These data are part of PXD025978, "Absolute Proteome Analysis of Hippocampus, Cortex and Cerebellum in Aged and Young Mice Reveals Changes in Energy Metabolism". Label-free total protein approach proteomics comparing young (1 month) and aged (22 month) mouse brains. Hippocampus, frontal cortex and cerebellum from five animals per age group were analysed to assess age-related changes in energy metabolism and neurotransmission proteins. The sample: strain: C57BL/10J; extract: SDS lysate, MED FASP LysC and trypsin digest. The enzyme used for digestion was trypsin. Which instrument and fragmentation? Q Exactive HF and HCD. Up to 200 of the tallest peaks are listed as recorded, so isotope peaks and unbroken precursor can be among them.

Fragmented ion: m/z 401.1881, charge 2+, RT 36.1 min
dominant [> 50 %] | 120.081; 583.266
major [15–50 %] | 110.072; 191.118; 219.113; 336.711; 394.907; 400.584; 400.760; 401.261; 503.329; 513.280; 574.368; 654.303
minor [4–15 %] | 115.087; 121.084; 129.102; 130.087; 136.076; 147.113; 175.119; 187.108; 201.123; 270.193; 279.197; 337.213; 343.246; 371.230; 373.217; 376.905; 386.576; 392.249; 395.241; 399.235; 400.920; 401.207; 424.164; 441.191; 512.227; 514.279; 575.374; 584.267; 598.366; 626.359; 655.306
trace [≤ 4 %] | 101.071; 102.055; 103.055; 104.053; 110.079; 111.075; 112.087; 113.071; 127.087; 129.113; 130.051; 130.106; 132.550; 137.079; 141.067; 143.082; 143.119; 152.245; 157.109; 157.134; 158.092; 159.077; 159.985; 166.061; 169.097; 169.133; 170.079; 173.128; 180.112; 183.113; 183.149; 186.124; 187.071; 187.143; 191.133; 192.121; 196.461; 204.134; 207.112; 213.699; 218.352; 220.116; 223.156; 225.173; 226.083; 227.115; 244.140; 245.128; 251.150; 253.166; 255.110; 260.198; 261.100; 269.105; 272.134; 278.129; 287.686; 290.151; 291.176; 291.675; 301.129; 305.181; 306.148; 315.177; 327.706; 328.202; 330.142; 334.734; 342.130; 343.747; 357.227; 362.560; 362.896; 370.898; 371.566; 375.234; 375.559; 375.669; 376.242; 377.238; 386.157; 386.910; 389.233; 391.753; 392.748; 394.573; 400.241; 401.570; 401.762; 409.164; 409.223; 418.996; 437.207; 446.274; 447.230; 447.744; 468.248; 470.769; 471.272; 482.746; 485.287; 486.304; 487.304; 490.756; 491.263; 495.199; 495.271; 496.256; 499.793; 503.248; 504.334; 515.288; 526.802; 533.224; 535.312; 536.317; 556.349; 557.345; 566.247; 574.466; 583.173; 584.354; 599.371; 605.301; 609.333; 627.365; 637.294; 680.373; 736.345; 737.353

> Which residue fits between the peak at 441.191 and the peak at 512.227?
The separation is 71.036, consistent with alanine (A) at residue mass 71.037.

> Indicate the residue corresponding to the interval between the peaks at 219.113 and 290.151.
The gap is 71.038, which matches alanine (A), residue mass 71.037.

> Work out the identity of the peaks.
112.087 immonium R-17; 115.087 int(AA-28); 120.081 immonium F; 121.084 immonium F M+1; 129.113 immonium R; 136.076 immonium Y; 137.079 immonium Y M+1; 143.082 int(AA); 157.109 y1-18; 158.092 y1-17; 175.119 y1; 191.118 a2; 192.121 a2 M+1; 219.113 b2; 220.116 b2 M+1; 261.100 y2-17; 278.129 y2; 290.151 b3; 424.164 y3-17; 441.191 y3; 495.199 y4-17; 512.227 y4; 583.266 y5; 584.267 y5 M+1; 654.303 y6; 655.306 y6 M+1

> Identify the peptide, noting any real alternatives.
FAAAYCR
Confidence: 0.90
Alternative assignments: none

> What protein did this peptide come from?
Pyruvate dehydrogenase E1 component subunit alpha, somatic form, mitochondrial (Pdha1, P35486), residues 268 to 274.

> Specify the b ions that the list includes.
b2 and b3.

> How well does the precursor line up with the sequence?
Using the theoretical m/z of 401.1892, one obtains an error of -2.9 ppm.

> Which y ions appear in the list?
y1, y2, y3, y4, y5 and y6.